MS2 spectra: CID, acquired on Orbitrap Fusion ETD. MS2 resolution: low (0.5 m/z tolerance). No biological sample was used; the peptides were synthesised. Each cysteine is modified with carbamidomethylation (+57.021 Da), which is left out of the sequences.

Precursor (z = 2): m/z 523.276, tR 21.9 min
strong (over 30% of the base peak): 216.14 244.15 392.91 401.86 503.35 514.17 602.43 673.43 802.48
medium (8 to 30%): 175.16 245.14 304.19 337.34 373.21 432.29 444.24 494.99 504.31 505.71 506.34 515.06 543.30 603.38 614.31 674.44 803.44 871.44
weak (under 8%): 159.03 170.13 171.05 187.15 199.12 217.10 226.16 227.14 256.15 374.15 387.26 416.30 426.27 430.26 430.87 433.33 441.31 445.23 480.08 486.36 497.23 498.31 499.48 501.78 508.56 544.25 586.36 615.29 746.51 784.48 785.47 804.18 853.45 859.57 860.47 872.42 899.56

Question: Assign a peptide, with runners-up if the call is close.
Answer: GWEAVAKER (confidence 99%)

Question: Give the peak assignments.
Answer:
- y1, 175.16
- y2, 304.19
- y3, 432.29
- y4, 503.35
- y5, 602.43
- y6, 673.43
- y6 2+, 337.34
- y7, 802.48
- y7 2+, 401.86
- y8 2+, 494.99
- b2, 244.15
- b3, 373.21
- b4, 444.24
- b5, 543.30
- b6, 614.31
- b8, 871.44
- y7-H2O, 784.48
- y7-H2O 2+, 392.91
- b2-H2O, 226.16
- b4-H2O, 426.27
- b8-H2O, 853.45
- a2, 216.14
- a6, 586.36
- p-H2O 2+, 514.17
- immonium W, 159.03
- b3 M+1, 374.15
- y3 M+1, 433.33
- b4 M+1, 445.23
- y4 M+1, 504.31
- b5 M+1, 544.25
- y5 M+1, 603.38
- b6 M+1, 615.29
- y6 M+1, 674.44
- y7 M+1, 803.44
- b8 M+1, 872.42